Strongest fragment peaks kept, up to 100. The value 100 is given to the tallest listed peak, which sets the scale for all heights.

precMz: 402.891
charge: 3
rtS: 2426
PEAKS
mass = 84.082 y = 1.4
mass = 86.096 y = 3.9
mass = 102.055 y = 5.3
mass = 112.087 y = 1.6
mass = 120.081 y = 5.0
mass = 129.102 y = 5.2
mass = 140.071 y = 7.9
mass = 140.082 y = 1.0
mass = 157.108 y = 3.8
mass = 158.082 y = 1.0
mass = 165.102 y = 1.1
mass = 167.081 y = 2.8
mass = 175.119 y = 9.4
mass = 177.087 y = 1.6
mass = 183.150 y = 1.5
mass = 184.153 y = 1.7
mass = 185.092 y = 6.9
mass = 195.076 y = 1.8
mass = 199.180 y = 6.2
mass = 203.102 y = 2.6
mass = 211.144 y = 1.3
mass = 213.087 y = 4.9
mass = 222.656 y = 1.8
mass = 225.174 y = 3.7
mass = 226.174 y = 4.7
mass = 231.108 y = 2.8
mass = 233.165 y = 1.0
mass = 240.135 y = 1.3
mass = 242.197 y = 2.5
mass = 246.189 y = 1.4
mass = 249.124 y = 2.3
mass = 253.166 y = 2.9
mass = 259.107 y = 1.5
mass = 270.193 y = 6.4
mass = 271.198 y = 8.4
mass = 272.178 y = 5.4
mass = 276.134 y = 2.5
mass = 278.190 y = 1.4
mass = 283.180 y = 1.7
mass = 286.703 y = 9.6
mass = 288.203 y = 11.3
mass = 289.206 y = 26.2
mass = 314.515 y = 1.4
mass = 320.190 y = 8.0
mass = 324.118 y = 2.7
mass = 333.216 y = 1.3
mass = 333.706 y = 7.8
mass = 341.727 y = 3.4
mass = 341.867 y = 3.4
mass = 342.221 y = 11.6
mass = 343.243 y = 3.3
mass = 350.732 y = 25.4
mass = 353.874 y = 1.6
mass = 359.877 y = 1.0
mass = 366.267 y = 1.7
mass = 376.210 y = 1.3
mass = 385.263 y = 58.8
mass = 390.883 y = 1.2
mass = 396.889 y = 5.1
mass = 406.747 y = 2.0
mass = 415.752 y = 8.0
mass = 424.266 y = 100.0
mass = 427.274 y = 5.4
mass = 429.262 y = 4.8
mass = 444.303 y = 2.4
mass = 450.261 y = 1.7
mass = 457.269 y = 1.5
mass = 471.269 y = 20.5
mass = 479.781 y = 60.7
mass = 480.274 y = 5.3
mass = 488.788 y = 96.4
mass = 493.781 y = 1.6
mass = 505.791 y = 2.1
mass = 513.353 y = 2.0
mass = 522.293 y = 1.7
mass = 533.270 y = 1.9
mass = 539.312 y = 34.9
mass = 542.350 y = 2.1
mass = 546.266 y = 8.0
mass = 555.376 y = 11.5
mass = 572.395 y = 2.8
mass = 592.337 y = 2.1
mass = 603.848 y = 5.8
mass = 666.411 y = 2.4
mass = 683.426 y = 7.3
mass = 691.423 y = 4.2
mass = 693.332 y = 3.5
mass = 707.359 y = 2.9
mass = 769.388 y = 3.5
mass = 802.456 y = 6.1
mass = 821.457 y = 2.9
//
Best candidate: ETEFQKLRR [secure, 99%]
Molecular formula: C52H87N17O16
Calculated monoisotopic mass: 1205.6517 Da
Cleavages seen: 7 of 8
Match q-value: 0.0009
From protein: Myosin-8 (Myh8, P13542)
Organism: Mus musculus
Precursor neutral mass: 1205.651 Da
Stretches of unproven order: L7-R8
Labelled peaks:
| m/z | ion |
|---|---|
| 84.082 | immonium K-NH3 |
| 86.096 | immonium L/I |
| 102.055 | a1 |
| 112.087 | immonium R-NH3 |
| 120.081 | immonium F |
| 157.108 | y1-H2O |
| 175.119 | y1 |
| 203.102 | a2 |
| 213.087 | b2-H2O |
| 222.656 | y3++ |
| 242.197 | int LR-CO |
| 270.193 | int LR |
| 276.134 | int FQ |
| 278.190 | y4-NH3++ |
| 283.180 | y6+++ |
| 286.703 | y4++ |
| 342.221 | y5-NH3++ |
| 350.732 | y5++ |
| 359.877 | y8+++ |
| 396.889 | p-H2O+++ |
| 415.752 | y6-NH3++ |
| 424.266 | y6++ |
| 427.274 | y3-NH3 |
| 444.303 | y3 |
| 479.781 | y7-H2O++ |
| 480.274 | y7-NH3++ |
| 488.788 | y7++ |
| 533.270 | int EFQK |
| 539.312 | y8++ |
| 555.376 | y4-NH3 |
| 572.395 | y4 |
| 683.426 | y5-NH3 |

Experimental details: The sample is from Mus musculus. This study follows the proteome of the mouse mandible (dentary) through post-mortem time to see which cellular pathways persist or change after death. Dentaries from adult male mice kept at 21 °C after death were collected at 1, 3, 6, 24, 96, 168 and 720 h post-mortem, with three or four dentaries per time point, and compared by label-free spectral counting. The sample: strain: CBB6F1; material: mandible (dentary); genotype: wild type; treatment: post-mortem at 21 °C; time: 24 h post-mortem. Digestion enzyme: trypsin. The measurements were made on Q Exactive.